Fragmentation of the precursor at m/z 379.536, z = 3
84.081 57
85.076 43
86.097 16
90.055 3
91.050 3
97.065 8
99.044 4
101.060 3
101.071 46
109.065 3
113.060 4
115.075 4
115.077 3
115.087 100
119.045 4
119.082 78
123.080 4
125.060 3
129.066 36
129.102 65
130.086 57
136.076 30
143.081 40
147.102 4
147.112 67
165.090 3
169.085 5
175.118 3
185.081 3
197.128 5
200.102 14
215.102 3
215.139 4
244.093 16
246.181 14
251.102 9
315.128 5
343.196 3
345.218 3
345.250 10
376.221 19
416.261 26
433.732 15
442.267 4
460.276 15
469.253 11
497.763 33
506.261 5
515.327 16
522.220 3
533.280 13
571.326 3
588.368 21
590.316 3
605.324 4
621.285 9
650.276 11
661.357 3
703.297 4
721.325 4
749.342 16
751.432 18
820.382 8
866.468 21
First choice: AAGADYKDVVK [firm, 99%]
Modifications: none | Chemical formula: C50H81N13O17 | Calculated monoisotopic mass: 1135.5873 Da | Explained intensity: 69% | Bonds covered: 10 of 10 | Protein: Uncharacterized protein (CHLRE_16g669650v5, A0A2K3CUA7) | Residues: 106-116 | Precursor neutral mass: 1135.586 Da
Interpreted peaks: 147.11 -> y1; 246.18 -> y2; 345.25 -> y3; 460.28 -> y4; 588.37 -> y5; 751.43 -> y6; 376.22 -> y6^2; 866.47 -> y7; 433.73 -> y7^2; 469.25 -> y8^2; 497.76 -> y9^2; 533.28 -> y10^2; 143.08 -> b2; 200.10 -> b3; 129.10 -> y1-18; 130.09 -> y1-17; 442.27 -> y4-18; 115.09 -> a2; 101.07 -> internal AG-28; 129.07 -> internal AG; 215.10 -> internal DV; 244.09 -> internal GAD; 315.13 -> internal AGAD; 343.20 -> internal KDV; 506.26 -> internal YKDV; 522.22 -> internal DYKD; 84.08 -> immonium K-17; 136.08 -> immonium Y

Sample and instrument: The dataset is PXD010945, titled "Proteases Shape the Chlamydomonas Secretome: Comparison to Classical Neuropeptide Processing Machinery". The sample was taken from Chlamydomonas reinhardtii. Recorded for this sample: material: soluble secretome of mating gametes; extract: SDS-PAGE gel slice, tryptic digest. Enzyme: trypsin. The data come from Orbitrap Fusion.